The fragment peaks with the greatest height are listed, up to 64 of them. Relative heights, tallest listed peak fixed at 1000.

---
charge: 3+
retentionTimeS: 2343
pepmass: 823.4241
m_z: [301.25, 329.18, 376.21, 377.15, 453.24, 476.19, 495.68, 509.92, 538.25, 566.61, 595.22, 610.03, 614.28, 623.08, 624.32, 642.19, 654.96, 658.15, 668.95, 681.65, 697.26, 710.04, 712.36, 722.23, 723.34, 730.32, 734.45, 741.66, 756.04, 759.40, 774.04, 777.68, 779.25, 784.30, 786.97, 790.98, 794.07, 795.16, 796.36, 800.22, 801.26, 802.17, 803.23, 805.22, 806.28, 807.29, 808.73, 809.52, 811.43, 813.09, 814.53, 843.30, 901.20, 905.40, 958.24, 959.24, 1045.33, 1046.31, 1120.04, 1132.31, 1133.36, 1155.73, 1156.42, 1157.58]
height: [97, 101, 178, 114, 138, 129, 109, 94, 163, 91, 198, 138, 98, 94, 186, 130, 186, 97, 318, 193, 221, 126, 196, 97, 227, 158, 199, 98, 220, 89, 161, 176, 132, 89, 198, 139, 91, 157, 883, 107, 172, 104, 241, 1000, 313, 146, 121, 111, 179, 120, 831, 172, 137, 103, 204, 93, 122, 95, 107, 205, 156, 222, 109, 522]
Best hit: [TMT6plex]-SSK[TMT6plex]GSLGGGFSSGGFSGGSFSR, 99%
Formula: C101[13C]8H168N28[15N]2O35
Calculated mass: 2467.2497 Da
Precursor mass error: +0.3 ppm
Share of listed intensity explained: 25%
Cleavages seen: 10 of 21
Protein's organism: Homo sapiens
Peptide ends: one end was not made by the enzyme
Interpreted peaks: 453.24 is b(5)++; 509.92 is b(6)++; 538.25 is b(7)++; 566.61 is y(12)++ or b(8)++; 595.22 is b(9)++; 610.03 is y(6); 668.95 is y(14)++ or b(10)++; 697.26 is y(7) or y(15)++; 712.36 is b(11)++; 756.04 is b(12)++; 784.30 is b(13)++; 813.09 is b(14)++; 901.20 is y(9); 905.40 is b(5); 958.24 is y(10); 959.24 is y(10) M+1; 1045.33 is y(11); 1046.31 is y(11) M+1; 1132.31 is y(12); 1133.36 is y(12) M+1

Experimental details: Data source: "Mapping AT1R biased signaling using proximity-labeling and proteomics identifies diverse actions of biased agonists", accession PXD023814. Organism of origin: Homo sapiens. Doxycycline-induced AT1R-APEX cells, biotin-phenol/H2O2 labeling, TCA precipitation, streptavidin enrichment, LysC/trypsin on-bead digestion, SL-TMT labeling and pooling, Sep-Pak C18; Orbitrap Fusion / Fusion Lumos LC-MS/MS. Cleavage enzyme: trypsin. Fragmented by CID. Fragment m/z values are accurate only to about 0.5.